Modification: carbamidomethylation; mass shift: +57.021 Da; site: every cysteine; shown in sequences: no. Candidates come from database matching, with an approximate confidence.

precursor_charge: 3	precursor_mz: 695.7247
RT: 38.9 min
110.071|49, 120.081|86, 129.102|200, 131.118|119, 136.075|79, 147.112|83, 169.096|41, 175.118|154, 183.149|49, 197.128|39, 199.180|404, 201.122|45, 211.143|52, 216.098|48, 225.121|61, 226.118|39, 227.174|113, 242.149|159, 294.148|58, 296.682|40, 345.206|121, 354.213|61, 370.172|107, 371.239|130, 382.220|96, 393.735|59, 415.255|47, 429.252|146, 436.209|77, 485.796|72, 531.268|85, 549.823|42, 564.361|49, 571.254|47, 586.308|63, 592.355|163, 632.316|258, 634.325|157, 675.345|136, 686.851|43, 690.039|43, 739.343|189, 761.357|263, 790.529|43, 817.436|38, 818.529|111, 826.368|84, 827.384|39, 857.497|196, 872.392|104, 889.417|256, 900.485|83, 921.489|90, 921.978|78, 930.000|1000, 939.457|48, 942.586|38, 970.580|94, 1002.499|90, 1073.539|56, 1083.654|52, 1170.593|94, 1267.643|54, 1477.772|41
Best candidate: LLPQRPLPPALQETCPVR - 99%
Theoretical neutral mass: 2084.1565 Da
Matched intensity: 62%
Residues the ladder does not order: P3-Q4, P6-L7, P16-V17
Assignments: y1 +R at 175.118, y3 +PV at 371.239, y4 +C at 531.268, y5 +T at 632.316, y6 +E at 761.357, y7 +Q at 889.417, y8 +L at 1002.499, y9 +A at 1073.539, y10 +P at 1170.593, y11 +P at 1267.643, y11++ at 634.325, y13 +PL at 1477.772, y14++ +R at 817.436, y16++ +PQ at 930.000, b2 +LL at 227.174, b7 at 818.529, b10 +PPA at 1083.654, y3-NH3 at 354.213, y7-NH3 at 872.392, y7-H2O++ at 436.209, y16-NH3++ at 921.489, a2 at 199.180, a7 at 790.529, int PA at 169.096, int LP-CO at 183.149, int PV at 197.128, int LP at 211.143, int PQ at 226.118, int LQ at 242.149, int PQR at 382.220, int PQRPL at 592.355

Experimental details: Experimental condition: run type: standard. Fragmented by HCD. No biological sample was used; the peptides were synthesised.